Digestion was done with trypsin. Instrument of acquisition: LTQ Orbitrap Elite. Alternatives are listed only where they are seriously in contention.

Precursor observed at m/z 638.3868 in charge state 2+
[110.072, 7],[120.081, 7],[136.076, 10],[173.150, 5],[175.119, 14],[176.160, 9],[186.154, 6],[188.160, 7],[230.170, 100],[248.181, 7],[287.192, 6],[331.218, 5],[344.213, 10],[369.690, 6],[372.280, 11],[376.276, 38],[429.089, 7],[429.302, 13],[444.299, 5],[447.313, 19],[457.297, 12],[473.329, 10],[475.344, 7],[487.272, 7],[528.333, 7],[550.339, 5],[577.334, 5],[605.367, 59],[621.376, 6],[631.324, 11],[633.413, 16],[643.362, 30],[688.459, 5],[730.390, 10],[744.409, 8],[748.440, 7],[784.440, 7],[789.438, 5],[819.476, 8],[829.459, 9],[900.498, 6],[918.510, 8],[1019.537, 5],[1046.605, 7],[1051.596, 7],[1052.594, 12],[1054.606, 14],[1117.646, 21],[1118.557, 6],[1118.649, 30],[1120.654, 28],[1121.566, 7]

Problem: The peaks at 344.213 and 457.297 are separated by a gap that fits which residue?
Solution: The difference is 113.084, which corresponds to leucine or isoleucine (L/I), residue mass 113.084.

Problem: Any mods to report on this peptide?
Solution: Yes, it carries a TMT 6/10/11-plex tag on the N-terminus and a TMT 6/10/11-plex tag on K9.

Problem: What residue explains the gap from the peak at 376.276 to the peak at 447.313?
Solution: The distance between the peaks is 71.037, which fits the residue mass of alanine (A), 71.037.

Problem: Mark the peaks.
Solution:
y(1) +K[+229.1629]: 376.28
y(2) +A: 447.31
y(4) +SV: 633.41
y(5) +D: 748.44
y(6) +A: 819.48
b(1) +[+229.1629]-G: 287.19
b(2) +G: 344.21
b(3) +I: 457.30
b(4) +A: 528.33
b(5) +D: 643.36
b(6) +S: 730.39
b(7) +V: 829.46
b(8) +A: 900.50
a(3): 429.30
whole tag: 230.17

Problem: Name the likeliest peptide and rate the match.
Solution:
1. [+229.1629]-GGIADSVAK[+229.1629] | confident

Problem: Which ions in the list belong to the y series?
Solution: y1, y2, y4, y5 and y6.

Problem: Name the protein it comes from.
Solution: Rab3 GTPase-activating protein non-catalytic subunit (Rab3gap2, Q5U1Z0), residues 934 to 942; number of other genes with the same peptide: 1.

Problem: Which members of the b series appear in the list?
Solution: b1, b2, b3, b4, b5, b6, b7 and b8.